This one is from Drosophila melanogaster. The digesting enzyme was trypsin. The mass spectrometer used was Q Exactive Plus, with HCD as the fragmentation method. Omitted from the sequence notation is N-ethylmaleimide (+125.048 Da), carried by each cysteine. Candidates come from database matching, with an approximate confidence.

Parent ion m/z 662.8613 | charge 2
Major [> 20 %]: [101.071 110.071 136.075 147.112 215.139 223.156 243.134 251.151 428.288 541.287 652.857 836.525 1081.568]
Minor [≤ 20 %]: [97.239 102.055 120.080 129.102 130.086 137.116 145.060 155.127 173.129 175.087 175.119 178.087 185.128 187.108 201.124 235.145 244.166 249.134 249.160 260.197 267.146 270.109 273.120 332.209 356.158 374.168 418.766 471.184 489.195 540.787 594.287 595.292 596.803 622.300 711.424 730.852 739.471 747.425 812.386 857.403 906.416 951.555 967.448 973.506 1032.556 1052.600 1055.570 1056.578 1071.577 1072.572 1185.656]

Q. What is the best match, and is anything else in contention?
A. SGQTDPPTIPIAK (confidence 99%)

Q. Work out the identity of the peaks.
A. y1 at 147.112, y4 at 428.288, y7 at 739.471, y8 at 836.525, y8++ at 418.766, y9 at 951.555, y10 at 1052.600, b2 at 145.060, b3 at 273.120, b4 at 374.168, b5 at 489.195, y1-H2O at 129.102, y1-NH3 at 130.086, y2-NH3 at 201.124, b4-H2O at 356.158, b5-H2O at 471.184, imm Q at 101.071

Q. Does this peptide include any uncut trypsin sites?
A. It has none.

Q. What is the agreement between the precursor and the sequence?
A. Error in ppm: +3.5 (calculated m/z 662.8590).

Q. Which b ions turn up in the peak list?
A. b2, b3, b4 and b5.